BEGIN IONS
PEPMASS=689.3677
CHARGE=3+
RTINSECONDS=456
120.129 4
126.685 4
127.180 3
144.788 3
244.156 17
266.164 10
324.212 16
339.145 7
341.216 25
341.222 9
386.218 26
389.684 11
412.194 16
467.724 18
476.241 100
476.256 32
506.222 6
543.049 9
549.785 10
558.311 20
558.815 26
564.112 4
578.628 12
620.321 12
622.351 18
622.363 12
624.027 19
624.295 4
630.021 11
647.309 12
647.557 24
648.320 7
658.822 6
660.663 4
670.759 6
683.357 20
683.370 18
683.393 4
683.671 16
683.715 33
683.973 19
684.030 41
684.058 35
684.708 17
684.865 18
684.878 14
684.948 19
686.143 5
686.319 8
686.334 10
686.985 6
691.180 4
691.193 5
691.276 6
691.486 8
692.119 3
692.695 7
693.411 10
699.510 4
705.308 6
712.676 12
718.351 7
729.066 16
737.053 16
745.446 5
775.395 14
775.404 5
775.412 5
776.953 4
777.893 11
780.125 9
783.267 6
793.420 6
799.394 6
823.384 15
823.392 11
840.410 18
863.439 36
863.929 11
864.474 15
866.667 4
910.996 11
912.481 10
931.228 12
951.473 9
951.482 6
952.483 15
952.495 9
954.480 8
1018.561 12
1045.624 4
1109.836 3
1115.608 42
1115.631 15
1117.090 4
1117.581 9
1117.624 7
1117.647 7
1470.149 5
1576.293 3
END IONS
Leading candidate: TQREGNHKPGTDYLKPPK 90%
Formula: C90H144N28O28
Calculated mass: 2065.0705 Da
Backbone bonds with an ion: 8 of 17
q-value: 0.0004
Source protein: Arginase-1 (Arg1, Q61176)
Location: 306-323
Taxon: Mus musculus
Explained peaks:
mz,ion
341.216,y3
386.218,b3
412.194,b7^2
467.724,b8-NH3^2
476.241,b8^2
549.785,y10-NH3^2
558.311,y10^2
558.815,y10^2+i
622.351,y11^2
683.357,p-H2O^3
686.319,b6
745.446,y6
799.394,b14^2
823.384,b7
863.439,b15^2
951.473,b8
951.482,b17-H2O^2
1018.561,y9
1115.608,y10

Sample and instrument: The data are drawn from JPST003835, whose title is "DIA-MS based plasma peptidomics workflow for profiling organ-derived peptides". In terms of species, the sample is from Mus musculus. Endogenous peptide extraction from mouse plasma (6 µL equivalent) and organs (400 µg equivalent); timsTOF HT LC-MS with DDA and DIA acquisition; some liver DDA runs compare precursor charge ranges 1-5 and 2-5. Sample details: material: liver; extract: endogenous peptide extract. Digestion enzyme: none used. MS used: timsTOF HT.